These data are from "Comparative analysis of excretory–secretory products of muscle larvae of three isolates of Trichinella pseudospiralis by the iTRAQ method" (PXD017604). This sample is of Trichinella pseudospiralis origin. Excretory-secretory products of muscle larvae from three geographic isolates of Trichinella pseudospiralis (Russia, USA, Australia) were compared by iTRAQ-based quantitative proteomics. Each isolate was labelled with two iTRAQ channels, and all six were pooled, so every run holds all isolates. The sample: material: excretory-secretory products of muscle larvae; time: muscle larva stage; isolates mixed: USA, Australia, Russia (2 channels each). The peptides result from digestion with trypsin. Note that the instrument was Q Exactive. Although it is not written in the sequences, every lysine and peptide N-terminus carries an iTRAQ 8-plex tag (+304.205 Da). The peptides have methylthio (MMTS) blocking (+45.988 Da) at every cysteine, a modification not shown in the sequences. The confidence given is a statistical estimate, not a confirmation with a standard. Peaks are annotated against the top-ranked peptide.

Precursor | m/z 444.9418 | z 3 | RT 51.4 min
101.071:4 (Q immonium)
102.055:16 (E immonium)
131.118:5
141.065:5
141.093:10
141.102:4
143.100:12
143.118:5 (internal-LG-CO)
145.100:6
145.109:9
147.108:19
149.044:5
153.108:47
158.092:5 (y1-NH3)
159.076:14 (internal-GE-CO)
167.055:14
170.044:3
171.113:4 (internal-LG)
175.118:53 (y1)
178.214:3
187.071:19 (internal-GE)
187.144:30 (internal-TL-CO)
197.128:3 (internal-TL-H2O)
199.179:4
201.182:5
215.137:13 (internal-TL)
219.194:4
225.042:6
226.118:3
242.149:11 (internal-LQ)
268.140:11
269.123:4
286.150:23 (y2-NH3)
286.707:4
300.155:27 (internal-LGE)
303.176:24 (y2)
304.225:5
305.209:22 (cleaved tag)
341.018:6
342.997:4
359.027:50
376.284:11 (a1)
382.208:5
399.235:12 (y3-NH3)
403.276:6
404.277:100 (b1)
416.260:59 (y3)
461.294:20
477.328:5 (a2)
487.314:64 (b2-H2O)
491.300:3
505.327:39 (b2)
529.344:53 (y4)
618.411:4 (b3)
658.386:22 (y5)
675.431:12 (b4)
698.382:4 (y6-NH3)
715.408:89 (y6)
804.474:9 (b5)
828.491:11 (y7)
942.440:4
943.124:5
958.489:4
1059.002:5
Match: VTLGEILQR
Chance of being right: 99%
Modified residues: only the fixed ones; Monoisotopic mass: 1331.8080 Da; Bonds covered: 8 of 8; Precursor neutral mass: 1331.804 Da